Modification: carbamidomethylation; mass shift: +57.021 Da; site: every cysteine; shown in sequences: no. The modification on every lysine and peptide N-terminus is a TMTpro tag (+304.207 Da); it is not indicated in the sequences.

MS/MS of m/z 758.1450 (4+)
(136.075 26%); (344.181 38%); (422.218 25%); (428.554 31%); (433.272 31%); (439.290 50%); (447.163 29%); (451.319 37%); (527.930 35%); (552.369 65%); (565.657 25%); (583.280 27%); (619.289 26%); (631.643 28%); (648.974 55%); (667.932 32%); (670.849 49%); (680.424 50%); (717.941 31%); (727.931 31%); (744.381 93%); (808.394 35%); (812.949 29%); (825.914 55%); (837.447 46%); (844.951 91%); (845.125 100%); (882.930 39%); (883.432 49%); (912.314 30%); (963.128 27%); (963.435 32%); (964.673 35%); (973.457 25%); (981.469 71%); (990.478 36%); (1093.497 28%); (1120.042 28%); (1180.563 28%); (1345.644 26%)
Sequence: QLQHDREEFYNQSQELQTK (almost certain)
Mods: only the fixed ones
Calculated mass: 3028.5500 Da
Intensity explained: 39%
From protein: Hamartin (TSC1, Q92574)
Residues: 781-799
Taxon: Homo sapiens
Stretches of unproven order: L2-E8, Q14-L16
Fragment annotation:
136.08,immonium Y
433.27,b1
451.32,y1
552.37,y2
631.64,b12³⁺
670.85,b8²⁺
680.42,y3
744.38,b9²⁺
825.91,b10²⁺
882.93,b11²⁺
883.43,b11²⁺+i
981.47,b13-H2O²⁺
990.48,b13²⁺

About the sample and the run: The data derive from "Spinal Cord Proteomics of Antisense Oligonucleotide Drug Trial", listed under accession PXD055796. Origin (species): Homo sapiens. Sample conditions: run type: fraction series; material: spinal cord tissue; extract: high-pH reversed-phase peptide fraction; fraction: 60. Protein cleavage by trypsin. Fragmentation was carried out by HCD, with Orbitrap Astral as the instrument.